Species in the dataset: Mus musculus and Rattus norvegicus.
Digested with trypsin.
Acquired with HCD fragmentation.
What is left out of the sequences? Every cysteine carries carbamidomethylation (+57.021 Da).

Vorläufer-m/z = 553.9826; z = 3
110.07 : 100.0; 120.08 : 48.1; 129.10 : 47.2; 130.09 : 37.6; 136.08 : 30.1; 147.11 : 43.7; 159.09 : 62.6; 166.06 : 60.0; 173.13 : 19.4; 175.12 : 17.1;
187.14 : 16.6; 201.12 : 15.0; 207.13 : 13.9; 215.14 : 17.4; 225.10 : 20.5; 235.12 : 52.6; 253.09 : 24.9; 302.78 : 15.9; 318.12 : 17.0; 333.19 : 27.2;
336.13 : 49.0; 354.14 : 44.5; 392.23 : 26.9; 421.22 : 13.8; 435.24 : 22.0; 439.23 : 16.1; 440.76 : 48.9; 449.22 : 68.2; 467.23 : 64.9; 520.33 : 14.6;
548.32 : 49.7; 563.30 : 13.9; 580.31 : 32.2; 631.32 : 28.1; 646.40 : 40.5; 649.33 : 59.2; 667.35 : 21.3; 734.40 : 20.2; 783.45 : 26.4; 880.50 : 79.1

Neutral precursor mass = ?
1658.926 Da, the result of (m/z minus 1.00728) times 3.

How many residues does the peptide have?
It contains 14 residues.

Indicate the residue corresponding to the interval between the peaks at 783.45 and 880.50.
The peaks are 97.05 apart, matching proline (P) with residue mass 97.05.

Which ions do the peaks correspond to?
110.07 immonium H; 129.10 y1-H2O; 130.09 y1-NH3; 147.11 y1; 159.09 immonium W; 166.06 b1; 173.13 internal IS-CO; 187.14 internal TL-CO; 201.12 internal IS; 207.13 internal PH-CO; 215.14 internal TL; 225.10 a2; 235.12 internal PH; 253.09 b2; 333.19 y2; 336.13 b3-H2O; 354.14 b3; 392.23 y6^2; 435.24 internal SIPH; 439.23 a4; 440.76 y7^2; 449.22 b4-H2O; 467.23 b4; 548.32 internal PHSLL; 580.31 b5; 646.40 y5; 649.33 b6-H2O; 667.35 b6; 734.40 internal PHSLLW; 783.45 y6; 880.50 y7

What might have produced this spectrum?
* [Formyl]-HSTLISIPHSLLWK (90%)

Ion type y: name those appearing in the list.
y1, y2, y5, y6 and y7.